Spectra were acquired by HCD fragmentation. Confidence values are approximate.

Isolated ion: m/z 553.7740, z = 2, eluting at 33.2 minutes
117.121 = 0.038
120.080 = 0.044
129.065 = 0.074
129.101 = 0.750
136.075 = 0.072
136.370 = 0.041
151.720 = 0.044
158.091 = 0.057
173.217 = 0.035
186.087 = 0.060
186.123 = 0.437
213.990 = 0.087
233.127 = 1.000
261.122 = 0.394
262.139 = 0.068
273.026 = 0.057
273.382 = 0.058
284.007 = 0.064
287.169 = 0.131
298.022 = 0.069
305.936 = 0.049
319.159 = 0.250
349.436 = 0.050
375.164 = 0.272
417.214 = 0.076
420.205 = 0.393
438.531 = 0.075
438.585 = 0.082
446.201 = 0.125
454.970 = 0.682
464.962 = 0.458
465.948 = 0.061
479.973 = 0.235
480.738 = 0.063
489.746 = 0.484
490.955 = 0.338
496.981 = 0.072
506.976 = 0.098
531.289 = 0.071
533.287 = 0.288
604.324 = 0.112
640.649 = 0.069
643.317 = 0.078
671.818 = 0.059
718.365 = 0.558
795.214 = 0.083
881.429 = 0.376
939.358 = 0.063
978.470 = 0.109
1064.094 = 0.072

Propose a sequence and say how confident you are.
GAPYNALTGKD - 99%

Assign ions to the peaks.
262.14 y2 | 319.16 y3 | 420.21 y4 | 533.29 y5 | 604.32 y6 | 718.37 y7 | 881.43 y8 | 978.47 y9 | 489.75 y9++ | 129.07 b2 | 480.74 y9-H2O++ | 287.17 int(TGK) | 375.16 int(PYN) | 446.20 int(APYN) | 136.08 imm(Y)